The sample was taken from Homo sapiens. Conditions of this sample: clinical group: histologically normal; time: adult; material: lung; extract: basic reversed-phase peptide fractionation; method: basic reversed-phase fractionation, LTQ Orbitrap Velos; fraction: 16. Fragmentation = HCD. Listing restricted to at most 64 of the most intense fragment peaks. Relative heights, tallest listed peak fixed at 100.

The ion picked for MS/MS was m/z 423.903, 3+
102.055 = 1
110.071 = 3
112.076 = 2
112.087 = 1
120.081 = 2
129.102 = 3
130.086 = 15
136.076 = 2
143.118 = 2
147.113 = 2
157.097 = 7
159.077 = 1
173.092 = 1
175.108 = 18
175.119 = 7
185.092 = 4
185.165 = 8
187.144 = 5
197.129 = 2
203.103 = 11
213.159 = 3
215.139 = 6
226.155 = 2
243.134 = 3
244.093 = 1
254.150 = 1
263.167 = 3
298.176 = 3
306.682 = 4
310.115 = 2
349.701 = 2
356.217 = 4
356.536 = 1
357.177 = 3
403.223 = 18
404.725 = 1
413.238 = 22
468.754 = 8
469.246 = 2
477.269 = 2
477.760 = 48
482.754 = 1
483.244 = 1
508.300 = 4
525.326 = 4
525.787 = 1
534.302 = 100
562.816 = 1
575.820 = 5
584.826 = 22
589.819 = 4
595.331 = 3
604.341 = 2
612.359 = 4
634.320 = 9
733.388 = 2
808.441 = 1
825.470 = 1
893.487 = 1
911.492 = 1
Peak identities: 102.055 (Imm-E); 112.087 (Imm-R-17); 175.108 (a2); 175.119 (y1); 185.092 (b2-18); 187.144 (internal TL-28); 197.129 (internal TL-18); 203.103 (b2); 215.139 (internal TL); 243.134 (internal LE); 244.093 (internal EN); 263.167 (y4(2+)); 298.176 (b3-18); 306.682 (y5(2+)); 356.217 (y6(2+)); 356.536 (y9(3+)); 357.177 (internal LEN); 404.725 (y7-17(2+)); 413.238 (y7(2+)); 468.754 (y8-18(2+)); 469.246 (y8-17(2+)); 477.760 (y8(2+)); 508.300 (y4-17); 525.326 (y4); 525.787 (y9-17(2+)); 534.302 (y9(2+)); 575.820 (y10-18(2+)); 584.826 (y10(2+)); 595.331 (y5-17); 612.359 (y5); 808.441 (y7-17); 825.470 (y7)
Top candidate: TTLENVSPPRR (very strong)
Modifications: none
Molecular formula: C53H92N18O18
Explained intensity: 75%
Bonds covered: 8 of 10
From protein: Fibronectin (FN1, P02751)
Residues: 1900-1910
Organism: Homo sapiens
Order not fixed by the main ion series: P8-R10